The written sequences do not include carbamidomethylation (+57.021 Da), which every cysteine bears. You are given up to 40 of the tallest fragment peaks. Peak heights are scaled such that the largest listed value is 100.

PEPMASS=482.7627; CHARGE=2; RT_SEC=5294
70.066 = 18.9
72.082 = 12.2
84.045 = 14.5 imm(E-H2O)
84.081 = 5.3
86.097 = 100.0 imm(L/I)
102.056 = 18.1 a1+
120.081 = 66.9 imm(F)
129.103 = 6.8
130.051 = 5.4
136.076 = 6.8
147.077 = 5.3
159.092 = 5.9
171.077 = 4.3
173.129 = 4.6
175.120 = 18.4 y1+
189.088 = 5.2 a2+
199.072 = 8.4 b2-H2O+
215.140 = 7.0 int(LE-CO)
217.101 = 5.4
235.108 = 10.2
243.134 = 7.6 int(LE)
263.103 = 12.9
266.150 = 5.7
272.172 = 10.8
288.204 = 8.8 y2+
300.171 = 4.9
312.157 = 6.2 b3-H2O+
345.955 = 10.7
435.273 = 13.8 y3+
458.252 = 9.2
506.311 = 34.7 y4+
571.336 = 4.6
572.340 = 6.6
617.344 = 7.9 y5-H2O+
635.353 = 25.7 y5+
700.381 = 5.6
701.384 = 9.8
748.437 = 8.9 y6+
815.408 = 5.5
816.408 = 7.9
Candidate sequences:
#1 ESLEAFIR	high, 99%
Modifications: none
Intensity explained: 66%
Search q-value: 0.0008
Species: Nematostella vectensis
Measured neutral mass: 963.511 Da

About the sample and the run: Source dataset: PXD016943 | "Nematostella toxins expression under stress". Derived from Nematostella vectensis. Experimental condition: material: whole polyps (3 females pooled); strain: North Carolina population; treatment: control (20 °C, normal conditions). For digestion, trypsin was used. Data were collected with HCD fragmentation on Q Exactive.